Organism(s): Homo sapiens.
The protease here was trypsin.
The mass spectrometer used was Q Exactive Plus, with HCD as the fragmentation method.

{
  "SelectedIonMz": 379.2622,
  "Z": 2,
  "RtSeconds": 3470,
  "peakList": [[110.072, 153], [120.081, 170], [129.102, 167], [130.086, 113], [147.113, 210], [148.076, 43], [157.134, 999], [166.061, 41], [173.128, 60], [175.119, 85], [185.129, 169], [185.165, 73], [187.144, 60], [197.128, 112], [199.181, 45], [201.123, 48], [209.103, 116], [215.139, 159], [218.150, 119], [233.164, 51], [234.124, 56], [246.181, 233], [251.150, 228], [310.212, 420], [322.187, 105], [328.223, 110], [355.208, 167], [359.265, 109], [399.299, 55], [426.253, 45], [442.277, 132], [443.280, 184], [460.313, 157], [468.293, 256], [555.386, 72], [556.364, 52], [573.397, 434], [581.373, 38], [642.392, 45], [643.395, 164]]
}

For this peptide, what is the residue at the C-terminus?
K, that is, lysine.

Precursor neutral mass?
756.510 Da = 2 × (m/z − 1.00728).

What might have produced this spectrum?
AILTLVK 99%

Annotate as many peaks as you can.
a2 at 157.134 | y5 at 573.397 | internal-ILT-H2O at 310.212 | y2 at 246.181 | y1 at 147.113 | b2 at 185.129 | y1-H2O at 129.102 | internal-LT at 215.139 | y4 at 460.313 | y1-NH3 at 130.086 | internal-LT-H2O at 197.128 | internal-ILT at 328.223 | y3 at 359.265 | y5-H2O at 555.386 | internal-LT-CO at 187.144

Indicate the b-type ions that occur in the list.
b2.

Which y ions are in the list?
y1, y2, y3, y4 and y5.

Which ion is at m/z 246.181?
The peak at m/z 246.181 is assigned to y2, which represents the last 2 residues (VK), charge 1+.

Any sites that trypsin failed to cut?
None were missed.